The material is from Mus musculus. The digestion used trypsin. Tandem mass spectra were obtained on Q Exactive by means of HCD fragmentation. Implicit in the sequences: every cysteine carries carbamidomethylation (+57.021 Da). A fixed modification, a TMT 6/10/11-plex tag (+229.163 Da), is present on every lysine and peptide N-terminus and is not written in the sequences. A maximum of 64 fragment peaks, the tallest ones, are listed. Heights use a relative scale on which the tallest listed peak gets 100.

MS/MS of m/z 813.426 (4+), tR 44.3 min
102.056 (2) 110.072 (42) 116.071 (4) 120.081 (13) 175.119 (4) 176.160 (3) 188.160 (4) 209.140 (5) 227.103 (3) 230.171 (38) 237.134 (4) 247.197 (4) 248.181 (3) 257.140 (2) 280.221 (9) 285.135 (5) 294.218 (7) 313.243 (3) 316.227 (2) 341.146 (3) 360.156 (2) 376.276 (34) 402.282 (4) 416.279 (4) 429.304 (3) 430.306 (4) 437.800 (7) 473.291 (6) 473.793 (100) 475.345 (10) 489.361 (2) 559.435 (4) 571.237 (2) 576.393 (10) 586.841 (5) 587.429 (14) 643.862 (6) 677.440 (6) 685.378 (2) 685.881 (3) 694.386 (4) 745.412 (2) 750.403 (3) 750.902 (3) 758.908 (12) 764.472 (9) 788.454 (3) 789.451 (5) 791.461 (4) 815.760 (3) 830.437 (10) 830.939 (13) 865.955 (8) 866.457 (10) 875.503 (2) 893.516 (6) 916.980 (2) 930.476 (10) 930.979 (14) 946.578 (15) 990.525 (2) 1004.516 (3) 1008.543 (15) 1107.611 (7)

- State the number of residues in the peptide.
  22 residues.

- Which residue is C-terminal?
  K, that is, lysine.

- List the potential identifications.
  KPFDPENTEE(me)AEFHVDESTTVK
Chance of being right: 85%
Competing matches: KPFDPENTE(me)EAEFHVDESTTVK 5%

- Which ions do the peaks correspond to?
  102.056: Imm-E, 110.072: Imm-H, 120.081: Imm-F, 209.140: int. HV-CO, 227.103: int. PE, 230.171: whole tag, 237.134: int. HV, 257.140: int. FH-CO, 285.135: int. FH, 294.218: b1++, 341.146: int. PEN, 360.156: int. PFD, 376.276: y1+, 416.279: b3++, 473.793: b4++, 475.345: y2+, 559.435: a1+, 571.237: int. PENTE, 576.393: y3+, 586.841: b6++, 587.429: b1+, 643.862: b7++, 677.440: y4+, 685.378: b8-H2O++, 685.881: b8-H2O++ isotope, 694.386: b8++, 758.908: b9++, 764.472: y5+, 830.437: b10++, 830.939: b10++ isotope, 865.955: b11++, 866.457: b11++ isotope, 875.503: y6-H2O+, 893.516: y6+, 930.476: b12++, 930.979: b12++ isotope, 946.578: b4+, 990.525: y7-H2O+, 1008.543: y7+, 1107.611: y8+

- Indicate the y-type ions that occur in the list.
  y1, y2, y3, y4, y5, y6, y7 and y8.

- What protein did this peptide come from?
  Alpha-1-antitrypsin 1-1 (Serpina1a, P07758), residues 214 to 235 (shared; other genes: 1).

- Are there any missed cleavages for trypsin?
  Count: 0.

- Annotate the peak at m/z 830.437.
  For m/z 830.437, the assignment is b10++: the first 10 residues (KPFDPENTEE), charge 2+.